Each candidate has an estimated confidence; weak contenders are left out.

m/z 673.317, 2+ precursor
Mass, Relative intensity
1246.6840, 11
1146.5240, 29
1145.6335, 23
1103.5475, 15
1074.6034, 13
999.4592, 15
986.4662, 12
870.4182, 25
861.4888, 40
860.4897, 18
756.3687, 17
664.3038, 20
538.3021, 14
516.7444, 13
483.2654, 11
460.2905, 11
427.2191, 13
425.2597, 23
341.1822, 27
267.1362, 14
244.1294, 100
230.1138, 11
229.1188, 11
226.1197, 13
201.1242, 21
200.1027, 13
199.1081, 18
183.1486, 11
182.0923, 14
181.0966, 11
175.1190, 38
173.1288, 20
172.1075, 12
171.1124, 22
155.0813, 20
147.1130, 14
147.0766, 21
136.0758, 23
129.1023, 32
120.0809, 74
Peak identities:
* 175.1190 = y1
* 538.3021 = y4
* 756.3687 = y6
* 870.4182 = y7
* 999.4592 = y8
* 1146.5240 = y9
* 200.1027 = b2
* 182.0923 = b2-H2O
* 172.1075 = a2
* 664.3038 = p-H2O++
* 120.0809 = Imm-F
* 136.0758 = Imm-Y
Top candidate: QAFENSMSLYR
Conf.: very high, 99%
Modified residues: none
Explained intensity: 34%
Neutral mass: 1344.619 Da
Order not fixed by the main ion series: Q1-A2, S6-M7, S8-Y10

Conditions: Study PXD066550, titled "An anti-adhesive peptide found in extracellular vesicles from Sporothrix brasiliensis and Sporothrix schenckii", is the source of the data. The specimen is from Sporothrix sp. Digest: trypsin. Instrument: Orbitrap Exploris 480 (fragmentation by HCD).